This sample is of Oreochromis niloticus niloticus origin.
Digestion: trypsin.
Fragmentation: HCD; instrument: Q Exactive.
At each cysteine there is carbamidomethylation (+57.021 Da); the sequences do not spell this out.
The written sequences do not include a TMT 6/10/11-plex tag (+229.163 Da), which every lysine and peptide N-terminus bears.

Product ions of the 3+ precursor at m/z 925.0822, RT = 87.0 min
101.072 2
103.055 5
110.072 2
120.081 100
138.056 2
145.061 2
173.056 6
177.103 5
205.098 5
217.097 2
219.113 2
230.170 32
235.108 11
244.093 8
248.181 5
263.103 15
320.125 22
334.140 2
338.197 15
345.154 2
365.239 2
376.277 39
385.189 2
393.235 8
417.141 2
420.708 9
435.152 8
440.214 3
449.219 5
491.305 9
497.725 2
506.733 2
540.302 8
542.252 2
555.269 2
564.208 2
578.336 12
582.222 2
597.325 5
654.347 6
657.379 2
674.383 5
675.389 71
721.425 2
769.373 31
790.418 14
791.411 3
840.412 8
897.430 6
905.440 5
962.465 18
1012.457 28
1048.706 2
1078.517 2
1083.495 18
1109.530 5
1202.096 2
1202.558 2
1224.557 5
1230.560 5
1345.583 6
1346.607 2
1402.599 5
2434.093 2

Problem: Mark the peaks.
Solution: 376.277 [y1 +K] | 491.305 [y2 +D] | 578.336 [y3 +S] | 675.389 [y4 +P] | 338.197 [y4^2] | 790.418 [y5 +D] | 905.440 [y6 +D] | 962.465 [y7 +G] | 1109.530 [y8 +F] | 555.269 [y8^2] | 1224.557 [y9 +D] | 393.235 [b1 +Y] | 540.302 [b2 +F] | 597.325 [b3 +G] | 654.347 [b4 +G] | 769.373 [b5 +D] | 840.412 [b6 +A] | 897.430 [b7 +G] | 1012.457 [b8 +D] | 1083.495 [b9 +A] | 1230.560 [b10 +F] | 1345.583 [b11 +D] | 1402.599 [b12 +G] | 657.379 [y4-H2O] | 365.239 [a1] | 145.061 [GD-CO internal] | 173.056 [GD internal] | 177.103 [FG-CO internal] | 205.098 [FG internal] | 219.113 [AF internal] | 235.108 [FD-CO internal] | 244.093 [GDA internal] | 263.103 [FD internal] | 320.125 [FDG internal] | 334.140 [DAF internal] | 435.152 [DGFD internal] | 120.081 [Imm-F] | 230.170 [tag ion]

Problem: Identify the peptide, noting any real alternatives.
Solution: YFGGDAGDAFDGFDFGDDPSDK
Chance of being right: 0.99